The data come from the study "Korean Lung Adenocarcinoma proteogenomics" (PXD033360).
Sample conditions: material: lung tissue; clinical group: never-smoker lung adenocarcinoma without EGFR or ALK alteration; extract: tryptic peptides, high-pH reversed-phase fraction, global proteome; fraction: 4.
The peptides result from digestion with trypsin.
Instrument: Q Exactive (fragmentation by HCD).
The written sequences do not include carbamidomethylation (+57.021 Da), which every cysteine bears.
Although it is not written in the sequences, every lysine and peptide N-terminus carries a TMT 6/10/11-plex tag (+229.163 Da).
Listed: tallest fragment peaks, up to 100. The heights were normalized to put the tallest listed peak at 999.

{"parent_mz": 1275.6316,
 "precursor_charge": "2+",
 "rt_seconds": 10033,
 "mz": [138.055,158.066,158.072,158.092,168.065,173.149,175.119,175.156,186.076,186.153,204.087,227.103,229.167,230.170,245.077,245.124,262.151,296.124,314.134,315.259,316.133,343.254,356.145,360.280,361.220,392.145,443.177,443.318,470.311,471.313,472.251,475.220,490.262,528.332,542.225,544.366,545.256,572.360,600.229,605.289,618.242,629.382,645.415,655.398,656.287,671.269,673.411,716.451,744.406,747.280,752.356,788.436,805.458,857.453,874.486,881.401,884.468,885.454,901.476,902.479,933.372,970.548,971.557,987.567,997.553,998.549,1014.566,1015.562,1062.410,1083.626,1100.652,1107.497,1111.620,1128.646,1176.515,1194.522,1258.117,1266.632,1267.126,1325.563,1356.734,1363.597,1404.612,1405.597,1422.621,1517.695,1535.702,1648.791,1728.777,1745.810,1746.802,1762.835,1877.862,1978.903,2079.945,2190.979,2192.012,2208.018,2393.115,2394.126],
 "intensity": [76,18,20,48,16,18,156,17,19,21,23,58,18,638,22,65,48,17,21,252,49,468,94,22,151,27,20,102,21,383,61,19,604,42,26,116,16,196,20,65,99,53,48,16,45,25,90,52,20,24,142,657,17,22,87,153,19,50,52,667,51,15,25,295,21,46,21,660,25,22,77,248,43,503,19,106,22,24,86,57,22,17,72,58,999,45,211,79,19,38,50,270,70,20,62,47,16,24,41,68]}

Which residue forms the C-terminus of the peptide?
R = arginine.

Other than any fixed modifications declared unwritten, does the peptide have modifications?
No.

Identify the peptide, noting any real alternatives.
#1 LQTTDNLLPMSPEEFDEVSR: 0.99

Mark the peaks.
y1 (175.119); y2 (262.151); y3 (361.220); y4 (490.262); y5 (605.289); y6 (752.356); y7 (881.401); y9 (1107.497); y10 (1194.522); y11 (1325.563); y12 (1422.621); y13 (1535.702); y14 (1648.791); y15 (1762.835); y16 (1877.862); y17 (1978.903); y18 (2079.945); y19 (2208.018); b1 (343.254); b2 (471.313); b3 (572.360); b4 (673.411); b5 (788.436); b6 (902.479); b7 (1015.562); b8 (1128.646); b10 (1356.734); y1-NH3 (158.092); y2-NH3 (245.124); y4-H2O (472.251); y10-H2O (1176.515); y12-H2O (1404.612); y12-NH3 (1405.597); y13-H2O (1517.695); y15-NH3 (1745.810); y19-NH3 (2190.979); b4-H2O (655.398); b6-H2O (884.468); b6-NH3 (885.454); b7-H2O (997.553); b8-NH3 (1111.620); a1 (315.259); a2 (443.318); a3 (544.366); a4 (645.415); a6 (874.486); a7 (987.567); a8 (1100.652); precursor-H2O 2+ (1266.632); precursor-NH3 2+ (1267.126); int. PE (227.103); int. DE (245.077); int. SPE-H2O (296.124); int. SPE (314.134); int. PMS (316.133); int. PEE (356.145); int. EFD (392.145); int. SPEE (443.177); int. PMSPE (542.225); int. PEEFD (618.242); int. PMSPEE (671.269); int. PEEFDE (747.280); whole tag (230.170); y15-NH3 M+1 (1746.802)

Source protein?
Signal transducer and activator of transcription 1-alpha/beta (STAT1, P42224), residues 717 to 736.

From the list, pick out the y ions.
y1, y2, y3, y4, y5, y6, y7, y9, y10, y11, y12, y13, y14, y15, y16, y17, y18 and y19.

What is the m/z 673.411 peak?
m/z 673.411 represents b4, namely the first 4 residues (LQTT), charge 1+.